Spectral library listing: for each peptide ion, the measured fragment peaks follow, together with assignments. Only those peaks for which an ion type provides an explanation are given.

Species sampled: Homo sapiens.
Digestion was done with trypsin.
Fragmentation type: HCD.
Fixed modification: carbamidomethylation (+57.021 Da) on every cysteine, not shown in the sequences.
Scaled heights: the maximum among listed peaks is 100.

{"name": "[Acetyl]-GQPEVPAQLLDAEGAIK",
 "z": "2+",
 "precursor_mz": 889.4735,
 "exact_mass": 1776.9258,
 "mass_to_charge": [101.071, 102.055, 129.103, 130.086, 147.113, 200.104, 210.087, 211.072, 228.098, 260.197, 297.157, 326.171, 388.255, 410.241, 437.166, 454.194, 494.259, 517.300, 523.323, 588.336, 638.351, 703.363, 816.446, 929.522, 1225.682],
 "abundance": [14, 9, 24, 9, 22, 6, 42, 14, 76, 10, 38, 99, 15, 23, 11, 19, 9, 10, 16, 31, 15, 25, 14, 15, 100],
 "ann": ["immonium Q", "immonium E", "y1-18", "y1-17", "y1", "a2", "b2-18", "b2-17", "b2", "y2", "a3", "internal-PEV", "y4", "internal-PAQL", "b4-17", "b4", "internal-PEVPA", "y5", "internal-PAQLL", "y6", "internal-PAQLLD", "y7", "y8", "y9", "y12"]}
Conf.: very strong

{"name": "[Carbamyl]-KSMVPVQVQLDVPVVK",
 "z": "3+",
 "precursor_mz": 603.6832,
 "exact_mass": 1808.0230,
 "mass_to_charge": [129.102, 130.087, 144.113, 147.113, 169.134, 173.128, 197.129, 201.123, 228.134, 229.118, 246.180, 293.653, 325.185, 357.174, 373.153, 390.178, 440.271, 442.300, 461.252, 489.247, 541.371, 552.311, 586.300, 656.395, 685.368, 769.484, 796.393, 813.423, 880.516, 897.536],
 "abundance": [22, 7, 5, 21, 22, 5, 30, 7, 26, 5, 18, 22, 31, 8, 9, 20, 20, 100, 10, 62, 38, 5, 18, 31, 23, 39, 6, 22, 19, 36],
 "ann": ["y1-18", "y1-17", "a1", "y1", "internal-VP-28", "y3(2+)", "internal-VP", "internal-LD-28", "internal-VQ", "internal-LD", "y2", "b5(2+)", "internal-PVQ", "internal-QLD", "b3-17", "b3", "y8-18(2+)", "y4", "a4", "b4", "y5", "internal-PVQVQ", "b5", "y6", "b6", "y7", "b7-17", "b7", "y8-17", "y8"]}
Conf.: very strong

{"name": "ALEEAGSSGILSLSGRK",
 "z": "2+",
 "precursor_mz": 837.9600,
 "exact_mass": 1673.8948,
 "mass_to_charge": [129.103, 130.087, 147.113, 157.134, 185.129, 241.083, 259.093, 314.171, 330.130, 443.217, 514.249, 560.352, 640.288, 647.379, 760.472, 930.573, 1017.604, 1104.633, 1161.663, 1232.692, 1361.745],
 "abundance": [73, 10, 17, 52, 90, 11, 14, 38, 17, 14, 12, 14, 11, 54, 59, 38, 21, 35, 100, 58, 19],
 "ann": ["y1-18", "y1-17", "y1", "a2", "b2", "internal-EE-18", "internal-EE", "b3", "internal-EEA", "b4", "b5", "y5", "b7-18", "y6", "y7", "y9", "y10", "y11", "y12", "y13", "y14"]}
Conf.: very strong

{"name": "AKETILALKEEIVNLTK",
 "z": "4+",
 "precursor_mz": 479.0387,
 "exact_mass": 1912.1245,
 "mass_to_charge": [102.055, 129.102, 130.087, 147.113, 183.114, 200.139, 230.150, 248.161, 311.171, 329.182, 361.244, 369.177, 372.178, 387.188, 412.220, 430.232, 442.265, 458.262, 475.290, 500.272, 515.322, 525.305, 537.318, 543.314, 574.356, 629.375, 656.397, 816.480, 945.524, 1073.619],
 "abundance": [5, 100, 16, 22, 3, 13, 9, 30, 5, 7, 7, 3, 3, 16, 6, 7, 5, 6, 12, 7, 7, 7, 10, 13, 12, 5, 5, 6, 11, 5],
 "ann": ["immonium E", "y1-18", "y1-17", "y1", "b2-17", "b2", "y2-18", "y2", "b3-18", "b3", "y3", "internal-KEE-18", "internal-EEI", "internal-KEE", "b4-18", "b4", "internal-ALKE", "y4-17", "y4", "internal-LKEE", "a5", "b5-18", "y9(2+)", "b5", "y5", "y11(2+)", "b6", "y7", "y8", "y9"]}
Conf.: very strong